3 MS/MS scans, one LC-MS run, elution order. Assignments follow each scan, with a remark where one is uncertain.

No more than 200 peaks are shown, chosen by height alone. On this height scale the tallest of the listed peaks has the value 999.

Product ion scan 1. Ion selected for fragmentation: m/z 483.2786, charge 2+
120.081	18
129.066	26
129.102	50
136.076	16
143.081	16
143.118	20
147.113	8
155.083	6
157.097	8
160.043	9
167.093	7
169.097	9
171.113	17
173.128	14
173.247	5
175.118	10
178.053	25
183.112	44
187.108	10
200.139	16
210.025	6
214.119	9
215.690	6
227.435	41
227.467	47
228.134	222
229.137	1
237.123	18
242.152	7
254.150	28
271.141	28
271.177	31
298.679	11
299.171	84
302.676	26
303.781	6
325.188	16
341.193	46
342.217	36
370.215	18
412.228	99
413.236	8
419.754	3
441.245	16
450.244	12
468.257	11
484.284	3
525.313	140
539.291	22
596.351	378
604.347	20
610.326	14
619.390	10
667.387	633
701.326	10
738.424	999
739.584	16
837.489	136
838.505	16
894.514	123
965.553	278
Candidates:
#1 QIQAALH[+57.0215]K (prob. 0.30)
#2 QLQAALH[+57.0215]K (prob. 0.30)
Peak labels (best match):
129.102,y1-H2O
147.113,y1
242.152,b2
271.141,internal-QAA
298.679,y5++
341.193,y2
342.217,a3
441.245,b4
450.244,internal-AALH[+57.0215]
525.313,y4
596.351,y5
837.489,y7
965.553,p

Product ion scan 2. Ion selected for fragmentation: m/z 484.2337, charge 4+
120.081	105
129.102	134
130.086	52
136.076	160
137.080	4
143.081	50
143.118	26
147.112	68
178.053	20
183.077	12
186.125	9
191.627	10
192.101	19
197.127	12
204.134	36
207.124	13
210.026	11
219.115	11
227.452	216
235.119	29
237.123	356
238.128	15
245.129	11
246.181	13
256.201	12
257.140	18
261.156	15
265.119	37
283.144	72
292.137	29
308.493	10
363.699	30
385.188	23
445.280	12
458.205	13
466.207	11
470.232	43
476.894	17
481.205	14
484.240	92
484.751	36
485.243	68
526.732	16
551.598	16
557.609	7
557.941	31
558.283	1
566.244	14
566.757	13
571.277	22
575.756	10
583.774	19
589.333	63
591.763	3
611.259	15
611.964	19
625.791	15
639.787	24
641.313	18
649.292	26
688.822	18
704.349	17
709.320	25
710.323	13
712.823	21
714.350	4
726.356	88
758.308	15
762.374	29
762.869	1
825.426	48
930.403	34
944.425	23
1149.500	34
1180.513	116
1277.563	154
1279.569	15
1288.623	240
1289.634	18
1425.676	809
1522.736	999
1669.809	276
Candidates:
#1 TYFPHFDVSH[+57.0215]GSAQVKG (prob. 0.20)
#2 TYFPHFD[+57.0215]VSHGSAQVKG (prob. 0.15)
Peak labels (best match):
120.081,imm(F)
136.076,imm(Y)
137.080,imm(Y) isotope
186.125,y2-H2O
204.134,y2
207.124,internal-PH-CO
235.119,internal-PH
237.123,a2
238.128,a2 isotope
245.129,internal-FP
265.119,b2
571.277,y11++
589.333,y6
704.349,y13-H2O++
1288.623,y12
1289.634,y12 isotope
1425.676,y13
1522.736,y14
1669.809,y15

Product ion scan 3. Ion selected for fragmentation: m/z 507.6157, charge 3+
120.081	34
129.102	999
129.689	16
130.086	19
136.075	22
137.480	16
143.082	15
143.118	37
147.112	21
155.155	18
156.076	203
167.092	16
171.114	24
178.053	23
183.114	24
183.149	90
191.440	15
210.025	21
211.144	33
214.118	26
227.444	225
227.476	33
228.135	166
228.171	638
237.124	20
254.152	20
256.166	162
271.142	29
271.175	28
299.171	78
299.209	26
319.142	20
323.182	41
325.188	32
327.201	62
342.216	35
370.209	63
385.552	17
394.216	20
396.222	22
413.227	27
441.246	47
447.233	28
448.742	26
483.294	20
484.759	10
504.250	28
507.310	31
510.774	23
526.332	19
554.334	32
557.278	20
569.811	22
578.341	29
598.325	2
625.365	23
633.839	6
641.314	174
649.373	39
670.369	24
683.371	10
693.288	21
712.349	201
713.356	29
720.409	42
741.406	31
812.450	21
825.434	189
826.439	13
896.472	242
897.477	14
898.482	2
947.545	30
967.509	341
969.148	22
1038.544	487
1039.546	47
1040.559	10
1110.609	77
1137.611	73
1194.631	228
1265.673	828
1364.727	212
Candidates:
#1 LNVGGLAHE[+57.0215]VLWR (prob. 0.45)
#2 LNVGGLAH[+57.0215]EVLWR (prob. 0.10)
Peak labels (best match):
228.135,b2
299.209,a3
327.201,b3
441.246,b5
448.742,y6++
526.332,a6
554.334,b6
625.365,b7
741.406,y5-H2O
896.472,y6
897.477,y6 isotope
898.482,y6 2nd isotope
967.509,y7
1137.611,y9
1194.631,y10

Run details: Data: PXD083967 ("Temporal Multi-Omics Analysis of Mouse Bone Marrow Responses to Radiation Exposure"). Organism(s): Mus musculus. Conditions of this sample: strain: C57BL/6; material: bone marrow; method: proteomics LC-MS/MS, Orbitrap Exploris 240. Protease: trypsin.